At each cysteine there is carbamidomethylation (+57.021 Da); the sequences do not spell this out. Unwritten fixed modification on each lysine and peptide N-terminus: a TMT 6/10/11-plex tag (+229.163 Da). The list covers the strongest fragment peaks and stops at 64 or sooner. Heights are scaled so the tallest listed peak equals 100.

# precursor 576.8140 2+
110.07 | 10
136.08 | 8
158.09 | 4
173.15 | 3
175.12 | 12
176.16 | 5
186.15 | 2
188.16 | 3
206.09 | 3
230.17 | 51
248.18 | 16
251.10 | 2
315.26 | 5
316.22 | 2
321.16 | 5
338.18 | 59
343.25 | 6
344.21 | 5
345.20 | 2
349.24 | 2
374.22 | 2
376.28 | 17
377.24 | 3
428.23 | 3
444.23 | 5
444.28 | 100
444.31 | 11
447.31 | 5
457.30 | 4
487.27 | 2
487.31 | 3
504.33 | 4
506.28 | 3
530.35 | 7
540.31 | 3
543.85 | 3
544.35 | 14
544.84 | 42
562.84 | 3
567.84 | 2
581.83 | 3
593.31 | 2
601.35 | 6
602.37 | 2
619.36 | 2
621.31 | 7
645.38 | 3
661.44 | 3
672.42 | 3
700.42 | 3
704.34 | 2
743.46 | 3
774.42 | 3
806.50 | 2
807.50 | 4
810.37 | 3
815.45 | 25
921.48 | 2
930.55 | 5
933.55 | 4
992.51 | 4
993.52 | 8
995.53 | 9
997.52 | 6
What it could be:
- LNSGVDYR (near certain, 99%)
Calculated monoisotopic mass: 1151.6138 Da; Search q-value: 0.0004; From protein: U6 snRNA-associated Sm-like protein LSm6 (Lsm6, A6IBZ0); Protein positions: 24-31; Taxon: Rattus norvegicus
Fragment ions: y2 (338.18); intact tag (230.17); b6 (815.45); y1 (175.12); Y immonium (136.08); b4 (601.35); b1 (343.25); y2-NH3 (321.16); a1 (315.26); y1-NH3 (158.09); b2 (457.30); y7 (810.37); a5 (672.42); b5 (700.42)

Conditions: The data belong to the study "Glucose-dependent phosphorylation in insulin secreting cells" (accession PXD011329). Sample: Rattus norvegicus. Experimental condition: strain: INS-1E; material: cell lysate; medium: Krebs-Ringer bicarbonate HEPES buffer; multiplexed conditions: high glucose 16.7 mM and low glucose 2.5 mM at 5, 30 and 60 min. Digestion: trypsin. Spectra from LTQ Orbitrap Elite.